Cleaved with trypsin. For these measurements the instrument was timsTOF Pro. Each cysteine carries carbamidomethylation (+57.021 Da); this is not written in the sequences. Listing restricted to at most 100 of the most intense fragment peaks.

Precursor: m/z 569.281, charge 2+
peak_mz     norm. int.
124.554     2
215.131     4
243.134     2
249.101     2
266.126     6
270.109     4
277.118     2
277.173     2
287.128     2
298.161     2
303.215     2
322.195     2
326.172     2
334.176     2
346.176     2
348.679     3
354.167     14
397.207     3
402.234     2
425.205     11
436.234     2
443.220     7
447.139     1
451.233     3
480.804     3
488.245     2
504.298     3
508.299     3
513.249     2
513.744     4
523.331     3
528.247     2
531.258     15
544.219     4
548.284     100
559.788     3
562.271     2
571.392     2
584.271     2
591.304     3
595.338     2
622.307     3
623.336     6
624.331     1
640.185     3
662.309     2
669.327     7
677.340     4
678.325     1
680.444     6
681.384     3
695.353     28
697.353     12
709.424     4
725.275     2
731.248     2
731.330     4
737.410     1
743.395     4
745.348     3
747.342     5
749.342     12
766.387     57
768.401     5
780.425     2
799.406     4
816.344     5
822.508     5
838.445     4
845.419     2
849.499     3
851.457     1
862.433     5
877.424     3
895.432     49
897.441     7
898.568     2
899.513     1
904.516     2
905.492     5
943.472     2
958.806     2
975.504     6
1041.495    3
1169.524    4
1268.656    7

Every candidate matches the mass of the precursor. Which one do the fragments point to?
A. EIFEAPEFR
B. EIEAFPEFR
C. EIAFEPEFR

B, EIEAFPEFR. Ion matches (b and y): 4 for A, 7 for B and 4 for C.

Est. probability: 99%
Ions assigned:
| m/z | ion |
|---|---|
| 548.284 | y4 |
| 766.387 | y6 |
| 895.432 | y7 |
| 695.353 | y5 |
| 531.258 | y4-NH3 |
| 354.167 | b3-H2O |
| 425.205 | b4-H2O |
| 669.327 | b6-H2O |
| 443.220 | b4 |
| 677.340 | y5-H2O |
| 451.233 | y3 |
| 877.424 | y7-H2O |
| 277.118 | EF internal |
| 243.134 | b2 |
| 678.325 | y5-NH3 |